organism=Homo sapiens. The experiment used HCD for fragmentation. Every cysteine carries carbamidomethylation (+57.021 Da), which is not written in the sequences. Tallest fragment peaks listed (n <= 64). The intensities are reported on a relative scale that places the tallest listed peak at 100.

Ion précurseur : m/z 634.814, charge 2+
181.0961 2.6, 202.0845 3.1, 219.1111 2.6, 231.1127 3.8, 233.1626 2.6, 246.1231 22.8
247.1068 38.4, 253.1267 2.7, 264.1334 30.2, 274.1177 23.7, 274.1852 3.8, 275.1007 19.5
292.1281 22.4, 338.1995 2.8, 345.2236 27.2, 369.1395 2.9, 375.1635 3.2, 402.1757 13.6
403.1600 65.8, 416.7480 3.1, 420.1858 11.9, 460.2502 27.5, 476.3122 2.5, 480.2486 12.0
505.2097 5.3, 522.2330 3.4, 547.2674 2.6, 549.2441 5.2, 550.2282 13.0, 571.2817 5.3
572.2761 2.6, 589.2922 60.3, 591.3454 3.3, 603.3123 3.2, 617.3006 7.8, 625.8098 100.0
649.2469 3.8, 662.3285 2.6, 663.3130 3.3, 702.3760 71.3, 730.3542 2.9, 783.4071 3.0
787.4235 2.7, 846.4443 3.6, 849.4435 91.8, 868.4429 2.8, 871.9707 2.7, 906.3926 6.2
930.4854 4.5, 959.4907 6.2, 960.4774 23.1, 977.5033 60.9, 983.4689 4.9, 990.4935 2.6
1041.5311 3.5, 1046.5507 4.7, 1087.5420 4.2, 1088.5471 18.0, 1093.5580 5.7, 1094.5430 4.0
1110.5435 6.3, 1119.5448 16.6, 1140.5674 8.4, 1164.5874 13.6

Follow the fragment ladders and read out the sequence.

The precursor m/z of 634.814 at charge 2+ translates to a neutral mass of 1267.613 Da.

y series, read from the C-terminus, beginning at water plus a proton (19.018):
y2 274.1852: +255.1674 = a gap that may be R + V (this step gives no order)
y3 345.2236: +71.0384 = A
y4 460.2502: +115.0266 = D
y5 589.2922: +129.0420 = E
y6 702.3760: +113.0838 = L/I
y7 849.4435: +147.0675 = F
y8 977.5033: +128.0598 = Q
y9 1140.5674: +163.0641 = Y
How far from the last y ion to MH+? 128.05 = Q

We read the b series from the N-terminus, starting from a proton (1.007):
b2 292.1281: +291.1208 = a gap that may be Q + Y (this step gives no order)
b3 420.1858: +128.0577 = Q

So far the sequence reads QYQFLEDA[255.1674], with masses in place of the unread parts. I and L are not distinguished.

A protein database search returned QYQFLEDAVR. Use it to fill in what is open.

255.1674 Da is VR, whose residues add up to 255.170.
The whole peptide comes to 1267.620 Da, against 1267.613 measured.

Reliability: near certain
Ion assignments: 625.8098 precursor-H2O++ | 849.4435 y7 | 702.3760 y6 | 403.1600 b3-NH3 | 977.5033 y8 | 589.2922 y5 | 264.1334 a2 | 460.2502 y4 | 345.2236 y3 | 274.1177 b2-H2O | 960.4774 y8-NH3 | 292.1281 b2 | 275.1007 b2-NH3 | 402.1757 b3-H2O | 550.2282 b4-NH3 | 480.2486 y8-H2O++ | 420.1858 b3 | 1140.5674 y9 | 959.4907 y8-H2O | 906.3926 b7-H2O | 571.2817 y5-H2O | 549.2441 b4-H2O | 274.1852 y2 | 663.3130 b5-NH3 | 662.3285 b5-H2O